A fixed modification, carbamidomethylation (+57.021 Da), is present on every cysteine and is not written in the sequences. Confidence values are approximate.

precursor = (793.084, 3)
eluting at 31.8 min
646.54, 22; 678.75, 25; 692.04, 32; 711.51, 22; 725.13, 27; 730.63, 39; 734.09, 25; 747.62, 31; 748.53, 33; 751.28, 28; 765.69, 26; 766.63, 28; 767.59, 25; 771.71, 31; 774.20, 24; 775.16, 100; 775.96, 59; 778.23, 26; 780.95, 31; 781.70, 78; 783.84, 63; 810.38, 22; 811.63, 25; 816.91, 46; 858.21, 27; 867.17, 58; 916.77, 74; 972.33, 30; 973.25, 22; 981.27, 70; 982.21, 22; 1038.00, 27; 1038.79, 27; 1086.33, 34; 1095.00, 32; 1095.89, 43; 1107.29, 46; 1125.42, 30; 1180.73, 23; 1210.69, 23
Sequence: STDLEVTHLALNDGTVEGLKHK [0.99]
Mods: none
Molecular formula: C102H169N29O36
Theoretical neutral mass: 2376.2285 Da
Explained intensity: 30%
Cleavages seen: 10 of 21
From protein: Carbamoyl phosphate synthase small chain (carA, P63729)
Protein positions: 302-323
Organism: Staphylococcus aureus
Measured neutral mass: 2376.230 Da
Order not fixed by the main ion series: S1-T2, H8-L11, N12-G14, E17-K22
Assignments:
916.77 → y17 2+
981.27 → y18 2+
867.17 → y16 2+
816.91 → y15 2+
730.63 → y20 3+
1095.00 → y20 2+
1038.00 → y19 2+
734.09 → b14 2+
1180.73 → b11
711.51 → y6
810.38 → y7

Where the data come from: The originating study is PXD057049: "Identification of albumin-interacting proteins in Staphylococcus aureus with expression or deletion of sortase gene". Species of origin: Staphylococcus aureus. The protease here was trypsin. Instrument: LTQ Orbitrap Elite, CID. Fragments were measured at unit resolution, so match them within 0.5 m/z.